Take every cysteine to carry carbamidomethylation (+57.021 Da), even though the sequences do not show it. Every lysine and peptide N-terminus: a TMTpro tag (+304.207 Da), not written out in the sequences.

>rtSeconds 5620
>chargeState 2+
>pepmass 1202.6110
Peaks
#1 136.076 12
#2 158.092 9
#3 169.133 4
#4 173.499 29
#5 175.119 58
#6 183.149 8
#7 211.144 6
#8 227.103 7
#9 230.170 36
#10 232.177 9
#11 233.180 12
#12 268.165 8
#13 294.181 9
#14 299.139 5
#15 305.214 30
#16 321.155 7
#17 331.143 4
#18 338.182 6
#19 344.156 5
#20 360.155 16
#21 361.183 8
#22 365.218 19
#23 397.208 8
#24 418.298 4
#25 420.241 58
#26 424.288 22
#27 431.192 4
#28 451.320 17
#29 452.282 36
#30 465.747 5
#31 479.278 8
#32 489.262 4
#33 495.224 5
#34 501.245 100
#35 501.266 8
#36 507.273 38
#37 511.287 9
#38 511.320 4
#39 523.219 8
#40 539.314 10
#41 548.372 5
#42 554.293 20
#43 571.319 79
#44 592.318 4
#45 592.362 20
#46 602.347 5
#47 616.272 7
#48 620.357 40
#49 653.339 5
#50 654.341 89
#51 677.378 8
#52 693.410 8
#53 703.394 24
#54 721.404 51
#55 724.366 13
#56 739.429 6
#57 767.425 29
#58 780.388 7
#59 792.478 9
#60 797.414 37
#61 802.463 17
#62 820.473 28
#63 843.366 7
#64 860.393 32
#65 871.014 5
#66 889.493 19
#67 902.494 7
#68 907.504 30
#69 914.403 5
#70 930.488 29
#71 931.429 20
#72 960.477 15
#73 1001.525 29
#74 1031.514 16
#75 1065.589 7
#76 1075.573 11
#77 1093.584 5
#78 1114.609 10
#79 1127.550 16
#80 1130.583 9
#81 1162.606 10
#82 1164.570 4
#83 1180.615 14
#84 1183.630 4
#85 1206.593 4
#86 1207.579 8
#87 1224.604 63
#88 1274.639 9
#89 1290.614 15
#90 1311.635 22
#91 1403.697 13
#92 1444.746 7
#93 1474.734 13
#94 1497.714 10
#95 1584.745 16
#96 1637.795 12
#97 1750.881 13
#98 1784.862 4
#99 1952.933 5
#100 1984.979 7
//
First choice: FSDIYALCVAYPEPLGER
Reliability: near certain
Alternative assignments: none in contention
Elemental formula: C104[13C]7H167N23[15N]2O32S
Calculated mass: 2403.2105 Da
Share of listed intensity explained: 40%
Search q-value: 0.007
Fragment assignments: 654.341 b3, 571.319 y5, 175.119 y1, 797.414 y7, 452.282 b1, 305.214 whole tag, 1001.525 b6, 767.425 b4, 930.488 b5, 424.288 a1, 554.293 y5-NH3, 1031.514 y9, 1290.614 y11, 960.477 y8, 1750.881 y15, 1403.697 y12, 1474.734 y13, 136.076 imm. Y, 1637.795 y14, 1114.609 b7, 539.314 b2, 158.092 y1-NH3, 1130.583 y10, 1274.639 b8, 268.165 int PLG, 397.208 int EPLG, 361.183 y3, 780.388 y7-NH3, 902.494 a5, 1444.746 b10, 739.429 a4, 344.156 y3-NH3, 1952.933 y17, 331.143 int CVA, 511.320 a2
Apparently also in the isolation window: DSLTVSWSPPVAPFDYYR (2+), giving 338.182 y2, 501.245 y3, 507.273 b2, 616.272 y4, 620.357 b3, 721.404 b4, 820.473 b5, 860.393 y6, 907.504 b6, 931.429 y7, 1093.584 b7, 1127.550 y9, 1180.615 b8, 1224.604 y10, 1311.635 y11, 1497.714 y12, 1584.745 y13, 1784.862 y15, 1984.979 y17

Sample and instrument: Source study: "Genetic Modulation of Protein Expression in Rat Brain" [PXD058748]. Species sampled: Rattus norvegicus. Recorded for this sample: material: whole brain. Enzyme used for proteolysis: trypsin. Spectra were acquired by HCD fragmentation; the instrument was Orbitrap Fusion.